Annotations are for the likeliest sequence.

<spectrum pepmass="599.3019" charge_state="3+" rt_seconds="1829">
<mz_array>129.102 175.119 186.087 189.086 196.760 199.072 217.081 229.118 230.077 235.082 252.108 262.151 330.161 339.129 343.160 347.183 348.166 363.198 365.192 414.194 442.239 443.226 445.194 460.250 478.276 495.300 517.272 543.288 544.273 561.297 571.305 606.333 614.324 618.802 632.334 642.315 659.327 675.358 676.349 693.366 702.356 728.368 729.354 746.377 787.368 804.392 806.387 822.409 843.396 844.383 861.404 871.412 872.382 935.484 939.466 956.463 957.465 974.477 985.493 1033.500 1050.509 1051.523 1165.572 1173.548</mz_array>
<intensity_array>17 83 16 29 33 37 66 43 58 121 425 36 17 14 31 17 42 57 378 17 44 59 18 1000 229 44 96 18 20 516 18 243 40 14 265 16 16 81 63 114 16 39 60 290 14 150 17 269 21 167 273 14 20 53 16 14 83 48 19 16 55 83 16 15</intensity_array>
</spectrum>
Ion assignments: y1+ +R = 175.119, y2+ +S = 262.151, y3+ +T = 363.198, y4+ +P = 460.250, y5+ +T = 561.297, y6+ +A = 632.334, y7+ +N = 746.377, y8+ +D = 861.404, b2+ +NH = 252.108, b3+ +I = 365.192, b4+ +L = 478.276, b5+ +Q = 606.333, b6+ +S = 693.366, b6++ = 347.183, b7+ +E = 822.409, b8+ +L = 935.484, b9+ +D = 1050.509, y4-H2O+ = 442.239, y4-NH3+ = 443.226, y5-H2O+ = 543.288, y5-NH3+ = 544.273, y6-H2O+ = 614.324, y7-H2O+ = 728.368, y7-NH3+ = 729.354, y8-H2O+ = 843.396, y8-NH3+ = 844.383, y9-NH3+ = 957.465, b2-NH3+ = 235.082, b3-NH3+ = 348.166, b6-H2O+ = 675.358, b7-H2O+ = 804.392, b9-NH3+ = 1033.500, internal NA = 186.087, internal TS = 189.086, internal SE-H2O = 199.072, internal SE = 217.081, internal LD = 229.118, internal DN = 230.077, internal LDN = 343.160, internal LDNA = 414.194, internal SELD = 445.194
Candidate: NHILQSELDNATPTSR [99%]
Theoretical neutral mass: 1794.8860 Da
Error: -1.2 ppm
Share of listed intensity explained: 90%
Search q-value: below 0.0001
Species: Sordaria macrospora
Measured neutral mass: 1794.884 Da
Order not shown by the fragments: N1-H2

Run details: Source organism: Sordaria macrospora. The sample: strain: R19027 (wild type); genotype: wild type; genome: PRJNA391581; material: mycelium; time: 7 days; medium: BMM liquid medium; method: trypsin digestion, pH 8. For digestion, trypsin was used.